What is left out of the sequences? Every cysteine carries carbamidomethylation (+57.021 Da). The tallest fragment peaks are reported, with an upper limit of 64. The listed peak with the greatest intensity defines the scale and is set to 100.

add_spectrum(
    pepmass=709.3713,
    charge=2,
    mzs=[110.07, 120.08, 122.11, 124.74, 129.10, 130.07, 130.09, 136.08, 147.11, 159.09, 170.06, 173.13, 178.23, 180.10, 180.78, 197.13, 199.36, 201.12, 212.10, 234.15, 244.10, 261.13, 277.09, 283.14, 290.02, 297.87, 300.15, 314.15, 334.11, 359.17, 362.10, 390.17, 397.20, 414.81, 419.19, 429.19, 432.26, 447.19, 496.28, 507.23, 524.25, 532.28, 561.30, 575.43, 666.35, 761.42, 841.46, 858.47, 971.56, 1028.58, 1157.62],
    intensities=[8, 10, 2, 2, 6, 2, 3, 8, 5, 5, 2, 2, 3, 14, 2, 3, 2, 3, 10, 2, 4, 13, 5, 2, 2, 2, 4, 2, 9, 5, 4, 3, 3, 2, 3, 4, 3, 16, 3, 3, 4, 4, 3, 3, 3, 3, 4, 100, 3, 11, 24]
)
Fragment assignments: 432.26 y4; 561.30 y5 +E; 761.42 y7 +TV; 858.47 y8 +P; 971.56 y9 +I; 1028.58 y10 +G; 1157.62 y11 +E; 261.13 b2 +IM(+15.99); 390.17 b3 +E; 447.19 b4 +G; 841.46 y8-NH3; 197.13 b2-CH4SO; 429.19 b4-H2O; 496.28 b5-CH4SO; 419.19 a4; 173.13 int. TV-CO; 201.12 int. TV; 277.09 int. M(+15.99)E; 300.15 int. EGI; 334.11 int. M(+15.99)EG
Matches:
* IM(+15.99)EGIPTVELSGR | near certain, 99%
Formula: C60H104N16O21S
Monoisotopic mass: 1416.7283 Da
Explained intensity: 63%
Backbone bonds with an ion: 7 of 12
Residues the ladder does not order: I1-M2, T7-V8, L10-R13

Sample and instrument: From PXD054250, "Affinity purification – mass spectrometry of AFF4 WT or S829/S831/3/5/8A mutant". The sample was prepared from Homo sapiens. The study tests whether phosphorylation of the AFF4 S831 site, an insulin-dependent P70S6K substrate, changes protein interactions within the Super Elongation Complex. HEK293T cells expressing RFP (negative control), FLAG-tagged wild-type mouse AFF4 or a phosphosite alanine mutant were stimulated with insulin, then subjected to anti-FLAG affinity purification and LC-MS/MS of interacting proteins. Conditions of this sample: strain: HEK293T; material: cells; treatment: insulin; dose: 100 nM; time: 30 min; extract: anti-FLAG immunoprecipitation. Cleaved with trypsin. Instrument of acquisition: Orbitrap Fusion Lumos. Fragment m/z values are singly charged equivalents where a charge could be assigned, and as recorded otherwise.